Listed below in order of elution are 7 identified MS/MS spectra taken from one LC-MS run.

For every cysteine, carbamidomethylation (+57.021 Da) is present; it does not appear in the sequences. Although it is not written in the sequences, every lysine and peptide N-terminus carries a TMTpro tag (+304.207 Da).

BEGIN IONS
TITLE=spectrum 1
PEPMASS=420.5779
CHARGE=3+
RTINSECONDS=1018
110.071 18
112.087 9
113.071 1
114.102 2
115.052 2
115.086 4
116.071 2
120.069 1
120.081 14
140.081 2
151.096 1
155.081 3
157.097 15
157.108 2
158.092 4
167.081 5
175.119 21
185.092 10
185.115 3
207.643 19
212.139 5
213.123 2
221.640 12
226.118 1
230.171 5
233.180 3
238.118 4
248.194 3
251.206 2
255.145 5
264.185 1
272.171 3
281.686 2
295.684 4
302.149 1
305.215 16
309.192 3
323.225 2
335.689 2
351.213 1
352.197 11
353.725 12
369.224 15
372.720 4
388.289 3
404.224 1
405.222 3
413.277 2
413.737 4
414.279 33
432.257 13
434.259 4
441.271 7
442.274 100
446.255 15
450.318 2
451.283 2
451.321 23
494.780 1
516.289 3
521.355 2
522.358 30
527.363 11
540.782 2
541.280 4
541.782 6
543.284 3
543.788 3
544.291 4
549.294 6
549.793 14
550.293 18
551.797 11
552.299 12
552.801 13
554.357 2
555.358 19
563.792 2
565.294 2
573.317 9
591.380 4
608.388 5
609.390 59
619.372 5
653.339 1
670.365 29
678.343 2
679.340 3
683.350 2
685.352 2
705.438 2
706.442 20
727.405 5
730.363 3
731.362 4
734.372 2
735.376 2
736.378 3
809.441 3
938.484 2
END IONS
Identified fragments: 112.087 [imm. R-NH3]; 120.081 [imm. F]; 157.108 [y1-H2O]; 158.092 [y1-NH3]; 175.119 [y1]; 185.115 [y3++]; 255.145 [y2-NH3]; 272.171 [y2]; 295.684 [b2++]; 302.149 [internal PGF]; 305.215 [intact tag]; 335.689 [y6++]; 351.213 [y3-H2O]; 352.197 [y3-NH3]; 369.224 [y3]; 372.720 [b4++]; 405.222 [y7-NH3++]; 413.737 [y7++]; 434.259 [b1]; 446.255 [b5++]; 494.780 [b6++]; 516.289 [y4]; 573.317 [y5]; 653.339 [y6-NH3]; 670.365 [y6]; 727.405 [b4-NH3]; 809.441 [y7-NH3]
First choice: ERPGFPPR (very strong)
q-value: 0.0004
Source protein: Ras GTPase-activating protein-binding protein 2 (G3BP2, Q9UN86)
Residues: 298-305
Species: Homo sapiens

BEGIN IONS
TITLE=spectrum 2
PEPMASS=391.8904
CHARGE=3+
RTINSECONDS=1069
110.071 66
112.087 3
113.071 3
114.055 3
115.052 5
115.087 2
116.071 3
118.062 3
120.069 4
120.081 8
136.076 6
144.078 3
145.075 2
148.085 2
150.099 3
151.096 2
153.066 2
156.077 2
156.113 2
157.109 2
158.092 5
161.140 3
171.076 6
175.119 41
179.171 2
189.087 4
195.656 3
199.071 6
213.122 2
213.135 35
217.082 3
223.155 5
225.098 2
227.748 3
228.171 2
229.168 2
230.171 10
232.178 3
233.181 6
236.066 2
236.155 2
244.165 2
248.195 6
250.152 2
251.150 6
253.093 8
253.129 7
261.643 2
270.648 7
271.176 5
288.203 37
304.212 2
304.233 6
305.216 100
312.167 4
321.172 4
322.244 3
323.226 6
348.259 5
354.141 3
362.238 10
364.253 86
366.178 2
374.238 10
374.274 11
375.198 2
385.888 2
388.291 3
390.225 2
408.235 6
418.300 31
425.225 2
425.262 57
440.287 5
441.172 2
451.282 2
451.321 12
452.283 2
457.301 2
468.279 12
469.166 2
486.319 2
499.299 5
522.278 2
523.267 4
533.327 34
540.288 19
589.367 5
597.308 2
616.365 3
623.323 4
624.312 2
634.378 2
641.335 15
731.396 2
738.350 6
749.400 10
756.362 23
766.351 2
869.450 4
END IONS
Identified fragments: 110.071 [imm. H]; 112.087 [imm. R-NH3]; 157.109 [y1-H2O]; 158.092 [y1-NH3]; 175.119 [y1]; 189.087 [internal DT-CO]; 199.071 [internal DT-H2O]; 213.135 [y3++]; 217.082 [internal DT]; 223.155 [internal HL-CO]; 225.098 [internal DH-CO]; 251.150 [internal HL]; 253.093 [internal DH]; 261.643 [y4-H2O++]; 270.648 [y4++]; 271.176 [y2-NH3]; 288.203 [y2]; 305.216 [intact tag]; 312.167 [y5-H2O++]; 321.172 [y5++]; 354.141 [internal TDH]; 366.178 [internal DHL]; 385.888 [precursor-H2O+++]; 408.235 [y3-NH3]; 418.300 [b1]; 425.262 [y3]; 469.166 [internal DTDH]; 522.278 [y4-H2O]; 523.267 [y4-NH3]; 533.327 [b2]; 540.288 [y4]; 616.365 [b3-H2O]; 623.323 [y5-H2O]; 624.312 [y5-NH3]; 634.378 [b3]; 641.335 [y5]; 731.396 [b4-H2O]; 738.350 [y6-H2O]; 749.400 [b4]; 756.362 [y6]
First choice: LDTDHLR (very strong)
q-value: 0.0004
Source protein: Arf-GAP with Rho-GAP domain, ANK repeat and PH domain-containing protein 1 (ARAP1, Q96P48)
Residues: 352-358
Species: Homo sapiens

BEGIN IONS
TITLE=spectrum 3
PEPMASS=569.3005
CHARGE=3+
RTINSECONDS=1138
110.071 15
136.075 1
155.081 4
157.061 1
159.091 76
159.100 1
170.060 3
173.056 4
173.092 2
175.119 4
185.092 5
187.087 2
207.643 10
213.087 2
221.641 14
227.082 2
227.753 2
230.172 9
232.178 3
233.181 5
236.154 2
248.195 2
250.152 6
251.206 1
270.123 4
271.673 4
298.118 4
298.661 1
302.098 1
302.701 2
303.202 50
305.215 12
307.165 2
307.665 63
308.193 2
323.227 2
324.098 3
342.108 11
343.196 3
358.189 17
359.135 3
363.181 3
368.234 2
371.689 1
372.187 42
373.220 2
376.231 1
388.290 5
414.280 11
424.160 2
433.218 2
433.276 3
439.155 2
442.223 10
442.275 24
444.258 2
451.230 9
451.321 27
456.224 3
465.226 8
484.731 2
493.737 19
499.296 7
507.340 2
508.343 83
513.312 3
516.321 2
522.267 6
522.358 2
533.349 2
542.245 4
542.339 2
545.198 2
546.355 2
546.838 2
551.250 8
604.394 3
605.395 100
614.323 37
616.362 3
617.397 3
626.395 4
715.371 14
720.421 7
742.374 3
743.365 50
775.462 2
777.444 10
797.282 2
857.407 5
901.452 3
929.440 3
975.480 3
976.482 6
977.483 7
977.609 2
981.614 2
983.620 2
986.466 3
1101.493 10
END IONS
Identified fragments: 110.071 [imm. H]; 155.081 [internal PG]; 159.091 [imm. W]; 173.056 [internal GD]; 185.092 [internal DP-CO]; 213.087 [internal DP]; 221.641 [b1++]; 250.152 [b2++]; 298.661 [b3-H2O++]; 302.098 [internal GDE]; 303.202 [y3++]; 305.215 [intact tag]; 307.665 [b3++]; 359.135 [internal WGD]; 363.181 [b4-H2O++]; 372.187 [b4++]; 414.280 [a1]; 442.275 [b1]; 451.321 [y1]; 456.224 [b5-H2O++]; 465.226 [b5++]; 484.731 [b6-H2O++]; 493.737 [b6++]; 499.296 [b2]; 508.343 [y2]; 542.245 [b7-H2O++]; 551.250 [b7++]; 605.395 [y3]; 614.323 [b3]; 715.371 [a4]; 720.421 [y4]; 743.365 [b4]; 777.444 [y5]; 901.452 [a5]; 929.440 [b5]; 986.466 [b6]; 1101.493 [b7]
First choice: HGDEWGDPGK (very strong)
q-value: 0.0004
Source protein: RING finger protein unkempt homolog (UNK, Q9C0B0)
Residues: 262-271
Species: Homo sapiens

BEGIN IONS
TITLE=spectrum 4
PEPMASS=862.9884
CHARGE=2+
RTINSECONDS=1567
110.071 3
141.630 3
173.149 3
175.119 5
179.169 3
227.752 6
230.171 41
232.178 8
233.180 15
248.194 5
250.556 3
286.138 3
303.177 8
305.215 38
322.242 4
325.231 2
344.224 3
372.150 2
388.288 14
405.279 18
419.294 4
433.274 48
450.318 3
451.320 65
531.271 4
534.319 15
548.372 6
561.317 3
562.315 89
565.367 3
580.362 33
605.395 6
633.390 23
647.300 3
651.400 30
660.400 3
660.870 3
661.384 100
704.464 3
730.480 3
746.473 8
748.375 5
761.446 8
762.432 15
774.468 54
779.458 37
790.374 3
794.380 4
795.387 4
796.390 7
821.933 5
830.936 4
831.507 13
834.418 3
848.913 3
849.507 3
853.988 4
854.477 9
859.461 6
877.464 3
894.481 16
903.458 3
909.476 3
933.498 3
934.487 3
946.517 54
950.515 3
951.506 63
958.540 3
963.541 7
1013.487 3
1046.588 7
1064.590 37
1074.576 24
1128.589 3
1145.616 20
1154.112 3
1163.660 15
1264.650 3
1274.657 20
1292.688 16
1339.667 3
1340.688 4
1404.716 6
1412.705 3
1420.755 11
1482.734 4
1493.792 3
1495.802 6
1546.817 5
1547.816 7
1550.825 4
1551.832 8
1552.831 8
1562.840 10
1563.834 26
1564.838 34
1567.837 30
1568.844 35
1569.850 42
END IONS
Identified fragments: 286.138 [internal IGD]; 305.215 [intact tag]; 372.150 [internal GDQA]; 405.279 [a1]; 433.274 [b1]; 451.320 [y1]; 534.319 [a2]; 562.315 [b2]; 580.362 [y2]; 633.390 [a3]; 651.400 [y3]; 661.384 [b3]; 746.473 [a4]; 761.446 [y4-H2O]; 762.432 [y4-NH3]; 774.468 [b4]; 779.458 [y4]; 853.988 [precursor-H2O++]; 854.477 [precursor-NH3++]; 877.464 [y5-NH3]; 894.481 [y5]; 933.498 [y6-H2O]; 934.487 [y6-NH3]; 946.517 [b6]; 951.506 [y6]; 1046.588 [y7-H2O]; 1064.590 [y7]; 1074.576 [b7]; 1128.589 [b8-NH3]; 1145.616 [b8]; 1163.660 [y8]; 1274.657 [b9]
First choice: QEVIGDQAEK (very strong)
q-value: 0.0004
Source protein: Chromodomain-helicase-DNA-binding protein 8 (CHD8, Q9HCK8)
Residues: 1589-1598
Species: Homo sapiens

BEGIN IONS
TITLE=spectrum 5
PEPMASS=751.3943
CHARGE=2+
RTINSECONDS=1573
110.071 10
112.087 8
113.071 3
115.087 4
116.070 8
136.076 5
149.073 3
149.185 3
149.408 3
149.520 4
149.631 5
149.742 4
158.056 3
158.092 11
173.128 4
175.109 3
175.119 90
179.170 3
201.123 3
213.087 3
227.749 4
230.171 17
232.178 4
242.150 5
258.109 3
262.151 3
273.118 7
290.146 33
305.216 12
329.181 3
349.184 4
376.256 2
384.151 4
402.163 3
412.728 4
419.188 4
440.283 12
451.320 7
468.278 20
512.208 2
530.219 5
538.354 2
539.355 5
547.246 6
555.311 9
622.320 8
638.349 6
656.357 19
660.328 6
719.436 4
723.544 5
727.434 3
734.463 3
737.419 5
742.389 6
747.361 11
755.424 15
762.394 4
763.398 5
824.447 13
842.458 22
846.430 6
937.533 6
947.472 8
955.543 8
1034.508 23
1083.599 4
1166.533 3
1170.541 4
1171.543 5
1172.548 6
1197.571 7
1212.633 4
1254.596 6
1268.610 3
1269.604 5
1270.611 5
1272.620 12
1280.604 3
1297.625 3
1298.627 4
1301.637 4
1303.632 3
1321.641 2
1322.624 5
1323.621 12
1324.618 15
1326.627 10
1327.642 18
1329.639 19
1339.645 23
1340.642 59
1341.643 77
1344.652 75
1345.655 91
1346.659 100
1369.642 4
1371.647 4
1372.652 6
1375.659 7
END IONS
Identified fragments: 112.087 [imm. R-NH3]; 136.076 [imm. Y]; 158.092 [y1-NH3]; 175.119 [y1]; 273.118 [y2-NH3]; 290.146 [y2]; 305.216 [intact tag]; 329.181 [internal SLQ]; 402.163 [y3-NH3]; 419.188 [y3]; 440.283 [a1]; 468.278 [b1]; 530.219 [y4-NH3]; 547.246 [y4]; 555.311 [b2]; 638.349 [b3-H2O]; 656.357 [b3]; 660.328 [y5]; 727.434 [a4]; 737.419 [b4-H2O]; 742.389 [precursor-H2O++]; 747.361 [y6]; 755.424 [b4]; 824.447 [b5-H2O]; 842.458 [b5]; 846.430 [y7]; 937.533 [b6-H2O]; 947.472 [y8]; 955.543 [b6]; 1034.508 [y9]; 1083.599 [b7]; 1212.633 [b8]
First choice: YSTVSLQEDR (very strong)
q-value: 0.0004
Source protein: Hyccin 2 (HYCC2, Q8IXS8)
Residues: 487-496
Species: Homo sapiens

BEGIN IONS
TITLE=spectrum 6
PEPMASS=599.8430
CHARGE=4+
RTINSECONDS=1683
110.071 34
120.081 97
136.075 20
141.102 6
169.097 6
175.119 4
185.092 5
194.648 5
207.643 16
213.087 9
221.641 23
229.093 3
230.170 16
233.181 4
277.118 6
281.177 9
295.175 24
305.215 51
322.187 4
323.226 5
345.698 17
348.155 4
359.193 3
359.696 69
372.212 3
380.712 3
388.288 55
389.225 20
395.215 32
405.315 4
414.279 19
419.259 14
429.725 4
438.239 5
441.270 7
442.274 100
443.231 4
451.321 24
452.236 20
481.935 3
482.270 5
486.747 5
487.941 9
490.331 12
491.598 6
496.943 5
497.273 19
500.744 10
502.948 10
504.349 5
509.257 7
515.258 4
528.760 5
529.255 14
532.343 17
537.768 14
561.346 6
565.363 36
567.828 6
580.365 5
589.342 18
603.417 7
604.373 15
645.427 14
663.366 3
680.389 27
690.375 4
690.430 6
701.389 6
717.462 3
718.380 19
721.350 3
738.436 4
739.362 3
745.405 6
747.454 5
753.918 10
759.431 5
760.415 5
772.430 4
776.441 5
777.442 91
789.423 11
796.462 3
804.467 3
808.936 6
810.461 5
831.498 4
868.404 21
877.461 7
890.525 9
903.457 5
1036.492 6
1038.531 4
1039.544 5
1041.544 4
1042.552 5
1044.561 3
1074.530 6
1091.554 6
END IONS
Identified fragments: 110.071 [imm. H]; 120.081 [imm. F]; 185.092 [internal PD-CO]; 213.087 [internal PD]; 221.641 [b1++]; 229.093 [internal NN]; 277.118 [internal FE]; 295.175 [b2++]; 305.215 [intact tag]; 348.155 [internal FEA]; 359.696 [b3++]; 380.712 [y4-NH3++]; 389.225 [y4++]; 395.215 [b4++]; 414.279 [a1]; 442.274 [b1]; 443.231 [b5-H2O++]; 451.321 [y1]; 452.236 [b5++]; 490.331 [internal GK]; 500.744 [b6-NH3++]; 502.948 [b8+++]; 509.257 [b6++]; 528.760 [b7-H2O++]; 529.255 [b7-NH3++]; 537.768 [b7++]; 561.346 [a2]; 565.363 [y2]; 589.342 [b2]; 603.417 [internal GKL]; 604.373 [internal NGK]; 663.366 [y3-NH3]; 680.389 [y3]; 690.430 [y7++]; 717.462 [internal NGKL]; 718.380 [b3]; 745.405 [b8-NH3++]; 747.454 [y8++]; 753.918 [b8++]; 759.431 [y4-H2O]; 760.415 [y4-NH3]; 777.442 [y4]; 789.423 [b4]; 804.467 [y9++]; 810.461 [b9++]; 890.525 [y5]; 903.457 [b5]; 1074.530 [b7]
First choice: HFEANNGKLPDNK (very strong)
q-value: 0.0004
Source protein: Leucine--tRNA ligase, cytoplasmic (LARS1, Q9P2J5)
Residues: 958-970
Species: Homo sapiens

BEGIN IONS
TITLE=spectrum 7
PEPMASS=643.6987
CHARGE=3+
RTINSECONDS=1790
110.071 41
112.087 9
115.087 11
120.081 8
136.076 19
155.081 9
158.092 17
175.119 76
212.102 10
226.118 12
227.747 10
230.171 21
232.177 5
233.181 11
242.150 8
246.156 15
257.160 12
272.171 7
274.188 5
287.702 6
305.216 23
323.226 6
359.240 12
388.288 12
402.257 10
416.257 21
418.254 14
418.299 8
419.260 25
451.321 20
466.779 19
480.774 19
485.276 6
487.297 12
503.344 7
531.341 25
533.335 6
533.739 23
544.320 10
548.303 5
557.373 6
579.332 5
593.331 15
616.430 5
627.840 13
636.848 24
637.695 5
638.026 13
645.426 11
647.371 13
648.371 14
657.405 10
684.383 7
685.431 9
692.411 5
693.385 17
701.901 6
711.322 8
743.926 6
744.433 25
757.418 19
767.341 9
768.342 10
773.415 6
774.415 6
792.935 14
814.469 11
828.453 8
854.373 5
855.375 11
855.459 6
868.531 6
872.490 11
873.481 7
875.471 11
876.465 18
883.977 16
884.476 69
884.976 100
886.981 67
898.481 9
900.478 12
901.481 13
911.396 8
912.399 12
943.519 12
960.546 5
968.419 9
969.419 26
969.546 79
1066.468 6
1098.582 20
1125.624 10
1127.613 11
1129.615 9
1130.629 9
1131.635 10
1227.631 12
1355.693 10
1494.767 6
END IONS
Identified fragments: 112.087 [imm. R-NH3]; 158.092 [y1-NH3]; 175.119 [y1]; 242.150 [internal AAV]; 257.160 [y2-NH3]; 274.188 [y2]; 287.702 [b2++]; 305.216 [intact tag]; 416.257 [y4]; 418.299 [b1]; 480.774 [b5++]; 485.276 [y9++]; 544.320 [y5]; 557.373 [b2-NH3]; 593.331 [b7++]; 627.840 [b8-H2O++]; 636.848 [b8++]; 637.695 [precursor-H2O+++]; 638.026 [precursor-NH3+++]; 657.405 [y6]; 684.383 [b9-H2O++]; 685.431 [b3-NH3]; 693.385 [b9++]; 744.433 [y7]; 757.418 [b10++]; 792.935 [b11++]; 814.469 [b4-NH3]; 828.453 [b12++]; 855.459 [y8-NH3]; 872.490 [y8]; 943.519 [b5-NH3]; 960.546 [b5]; 969.546 [y9]; 1098.582 [y10]; 1227.631 [y11]; 1355.693 [y12]; 1494.767 [y13-NH3]
First choice: LRQEEPQSLQAAVR (very strong)
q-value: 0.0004
Source protein: Protein PML (PML, P29590)
Residues: 359-372
Species: Homo sapiens

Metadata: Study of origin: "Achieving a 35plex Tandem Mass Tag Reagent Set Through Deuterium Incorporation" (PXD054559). In terms of species, the sample is from Homo sapiens. Conditions of this sample: material: cells. Peptides were generated by digestion with trypsin. Fragmentation used: HCD.